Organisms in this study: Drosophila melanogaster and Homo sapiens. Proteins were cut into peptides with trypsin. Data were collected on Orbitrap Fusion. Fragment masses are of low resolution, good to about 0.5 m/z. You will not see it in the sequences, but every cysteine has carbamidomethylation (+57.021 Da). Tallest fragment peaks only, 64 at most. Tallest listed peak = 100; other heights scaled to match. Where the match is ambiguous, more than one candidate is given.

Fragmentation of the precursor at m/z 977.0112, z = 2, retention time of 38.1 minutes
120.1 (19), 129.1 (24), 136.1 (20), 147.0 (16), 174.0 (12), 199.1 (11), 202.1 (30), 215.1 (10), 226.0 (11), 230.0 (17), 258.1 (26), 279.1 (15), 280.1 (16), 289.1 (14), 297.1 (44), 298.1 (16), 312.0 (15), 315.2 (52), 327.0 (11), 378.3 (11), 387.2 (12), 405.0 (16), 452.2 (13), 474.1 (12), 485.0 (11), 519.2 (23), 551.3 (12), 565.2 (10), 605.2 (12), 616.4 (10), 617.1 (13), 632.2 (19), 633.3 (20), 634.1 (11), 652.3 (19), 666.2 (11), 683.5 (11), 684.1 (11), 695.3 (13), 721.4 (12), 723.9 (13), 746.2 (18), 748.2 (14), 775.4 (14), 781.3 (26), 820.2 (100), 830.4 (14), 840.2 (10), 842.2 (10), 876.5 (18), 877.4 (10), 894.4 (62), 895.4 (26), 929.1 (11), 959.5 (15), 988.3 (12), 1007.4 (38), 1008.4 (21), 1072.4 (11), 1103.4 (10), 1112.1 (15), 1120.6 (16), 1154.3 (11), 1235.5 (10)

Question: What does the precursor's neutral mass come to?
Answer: From (m/z − 1.00728) × 2 we get 1952.008 Da.

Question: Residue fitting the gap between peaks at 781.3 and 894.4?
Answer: Taking the difference yields 113.1, in agreement with leucine or isoleucine (L/I), residue mass 113.1.

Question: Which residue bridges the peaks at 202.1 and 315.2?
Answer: Measured gap 113.1 versus residue mass 113.1: a match to leucine or isoleucine (L/I).

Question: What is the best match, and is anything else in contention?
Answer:
1. NSLPCFNLLLESLYAAK | very strong, 99%

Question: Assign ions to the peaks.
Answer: 120.1 [immonium F], 136.1 [immonium Y], 147.0 [y1], 174.0 [a2], 202.1 [b2], 289.1 [y3], 297.1 [b3-H2O], 315.2 [b3], 452.2 [y4], 565.2 [y5], 652.3 [y6], 781.3 [y7], 820.2 [y14++], 876.5 [y15++ or y8-H2O], 894.4 [y8], 895.4 [y8 13C], 1007.4 [y9], 1008.4 [y9 13C], 1120.6 [y10]

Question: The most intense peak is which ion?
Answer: m/z 820.2 corresponds to y14++, i.e. the last 14 residues (PCFNLLLESLYAAK), charge 2+.